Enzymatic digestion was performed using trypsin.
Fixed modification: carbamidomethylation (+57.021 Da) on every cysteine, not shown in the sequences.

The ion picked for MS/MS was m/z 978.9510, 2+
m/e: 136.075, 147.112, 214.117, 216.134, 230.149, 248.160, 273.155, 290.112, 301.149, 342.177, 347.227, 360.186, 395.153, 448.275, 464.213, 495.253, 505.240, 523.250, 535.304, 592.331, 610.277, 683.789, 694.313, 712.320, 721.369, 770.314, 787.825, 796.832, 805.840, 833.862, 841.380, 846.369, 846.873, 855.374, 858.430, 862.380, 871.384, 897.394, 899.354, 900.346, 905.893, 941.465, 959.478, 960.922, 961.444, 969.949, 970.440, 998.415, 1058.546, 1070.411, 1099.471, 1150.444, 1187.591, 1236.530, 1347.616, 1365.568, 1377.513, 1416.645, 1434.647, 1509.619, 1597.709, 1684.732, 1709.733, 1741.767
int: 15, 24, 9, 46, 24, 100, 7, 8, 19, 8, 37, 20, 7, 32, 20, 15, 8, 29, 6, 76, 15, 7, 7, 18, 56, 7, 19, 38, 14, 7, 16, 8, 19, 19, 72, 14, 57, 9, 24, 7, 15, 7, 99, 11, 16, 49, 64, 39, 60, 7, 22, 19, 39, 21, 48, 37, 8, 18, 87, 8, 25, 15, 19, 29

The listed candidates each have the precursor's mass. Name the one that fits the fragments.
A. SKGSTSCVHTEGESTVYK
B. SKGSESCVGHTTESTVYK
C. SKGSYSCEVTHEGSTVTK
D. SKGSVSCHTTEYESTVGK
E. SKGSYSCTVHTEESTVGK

C. b and y ions matched to peaks: 10 for A, 9 for B, 33 for C, 10 for D and 16 for E.

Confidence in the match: 99%
Fragment matches:
- 136.08: immonium Y
- 147.11: y1
- 216.13: b2
- 230.15: y2-18
- 248.16: y2
- 273.16: b3
- 342.18: b4-18
- 347.23: y3
- 360.19: b4
- 395.15: int GSYS
- 448.28: y4
- 495.25: a5
- 505.24: b5-18
- 523.25: b5
- 535.30: y5
- 592.33: y6
- 610.28: b6
- 721.37: y7
- 770.31: b7
- 796.83: b15-18^2
- 805.84: b15^2
- 833.86: y15-18^2
- 846.37: b16-18^2
- 855.37: b16^2
- 858.43: y8
- 862.38: y16-18^2
- 871.38: y16^2
- 897.39: b17-17^2
- 899.35: b8
- 905.89: b17^2
- 941.47: y9-18
- 959.48: y9
- 969.95: prec-18^2
- 970.44: prec-17^2
- 998.42: b9
- 1058.55: y10
- 1099.47: b10
- 1187.59: y11
- 1236.53: b11
- 1347.62: y12
- 1365.57: b12
- 1416.65: y13-18
- 1434.65: y13
- 1509.62: b14
- 1597.71: y14
- 1684.73: y15
- 1709.73: b16
- 1741.77: y16